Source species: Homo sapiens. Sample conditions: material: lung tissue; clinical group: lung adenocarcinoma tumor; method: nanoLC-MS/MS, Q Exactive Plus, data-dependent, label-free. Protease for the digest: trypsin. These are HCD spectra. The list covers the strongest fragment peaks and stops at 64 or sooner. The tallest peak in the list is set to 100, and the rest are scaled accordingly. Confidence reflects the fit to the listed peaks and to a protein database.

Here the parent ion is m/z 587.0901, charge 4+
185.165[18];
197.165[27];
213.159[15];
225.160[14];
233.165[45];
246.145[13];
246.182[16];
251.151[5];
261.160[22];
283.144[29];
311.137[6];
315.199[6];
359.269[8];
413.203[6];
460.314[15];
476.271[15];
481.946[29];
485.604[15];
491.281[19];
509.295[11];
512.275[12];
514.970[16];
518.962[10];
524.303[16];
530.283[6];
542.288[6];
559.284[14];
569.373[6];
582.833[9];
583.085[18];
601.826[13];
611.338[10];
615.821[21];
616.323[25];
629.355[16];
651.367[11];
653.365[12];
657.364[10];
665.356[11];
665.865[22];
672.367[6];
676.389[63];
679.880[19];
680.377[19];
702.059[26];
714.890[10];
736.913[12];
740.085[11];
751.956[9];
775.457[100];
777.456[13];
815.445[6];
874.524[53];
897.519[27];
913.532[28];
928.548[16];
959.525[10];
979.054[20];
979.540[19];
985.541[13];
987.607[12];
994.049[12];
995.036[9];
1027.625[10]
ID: KIFYGSFHKLHIVVSETLVK
ID confidence: very high, 99%
PTMs: none; Formula: C113H177N27O27; Monoisotopic mass: 2344.3307 Da; Cleavages seen: 12 of 19; Species: Homo sapiens; Measured neutral mass: 2344.331 Da
Fragment matches: 185.165 (internal-IV-CO), 213.159 (internal-IV), 225.160 (b2-NH3), 233.165 (internal-IF-CO), 246.182 (y2), 251.151 (internal-LH), 261.160 (internal-IF), 283.144 (internal-FY-CO), 311.137 (internal-FY), 359.269 (y3), 460.314 (y4), 491.281 (b12^3+), 524.303 (b13^3+), 582.833 (prec-NH3^4+), 583.085 (prec-NH3^4+ M+1), 611.338 (b10^2+), 629.355 (b16^3+), 676.389 (y6), 679.880 (b11^2+), 680.377 (b11^2+ M+1), 702.059 (y18^3+), 751.956 (y13^2+), 775.457 (y7), 874.524 (y8), 897.519 (y16^2+), 979.054 (y17^2+), 985.541 (b17-NH3^2+), 987.607 (y9), 994.049 (b17^2+)